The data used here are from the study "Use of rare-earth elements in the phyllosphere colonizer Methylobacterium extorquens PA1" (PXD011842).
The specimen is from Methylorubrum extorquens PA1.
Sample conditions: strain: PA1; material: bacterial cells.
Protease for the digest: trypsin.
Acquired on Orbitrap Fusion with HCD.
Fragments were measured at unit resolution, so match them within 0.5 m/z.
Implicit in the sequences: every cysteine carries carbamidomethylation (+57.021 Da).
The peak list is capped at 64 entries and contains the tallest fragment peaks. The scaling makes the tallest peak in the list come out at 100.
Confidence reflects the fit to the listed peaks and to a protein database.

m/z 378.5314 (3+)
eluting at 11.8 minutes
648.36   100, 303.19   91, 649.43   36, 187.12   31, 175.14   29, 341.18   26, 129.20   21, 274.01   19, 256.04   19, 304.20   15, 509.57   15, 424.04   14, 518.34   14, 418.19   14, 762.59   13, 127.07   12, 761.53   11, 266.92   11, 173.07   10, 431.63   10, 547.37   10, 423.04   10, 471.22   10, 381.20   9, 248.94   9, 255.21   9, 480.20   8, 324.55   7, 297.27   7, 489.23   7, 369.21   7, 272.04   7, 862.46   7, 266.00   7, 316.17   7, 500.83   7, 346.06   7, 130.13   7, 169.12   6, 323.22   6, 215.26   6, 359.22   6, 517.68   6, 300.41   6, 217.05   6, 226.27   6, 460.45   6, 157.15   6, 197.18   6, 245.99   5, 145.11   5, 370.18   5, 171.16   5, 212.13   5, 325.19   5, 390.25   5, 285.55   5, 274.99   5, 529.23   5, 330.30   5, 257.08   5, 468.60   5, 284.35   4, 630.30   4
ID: VGDTITEDKR
P(correct): 99%
Alternative assignments: n/a
Modified residues: none
Formula: C46H80N14O19
Calculated monoisotopic mass: 1132.5724 Da
Intensity explained: 50%
Backbone bonds with an ion: 8 of 9
Assignments: a2 (129.20), y1 (175.14), b4^2+ (187.12), b3 (272.04), y2 (303.19), y6^2+ (381.20), y3 (418.19), y7^2+ (431.63), b9-18^2+ (471.22), y8^2+ (489.23), y4 (547.37), y5 (648.36), y5 iso1 (649.43), y6 (761.53), y7 (862.46)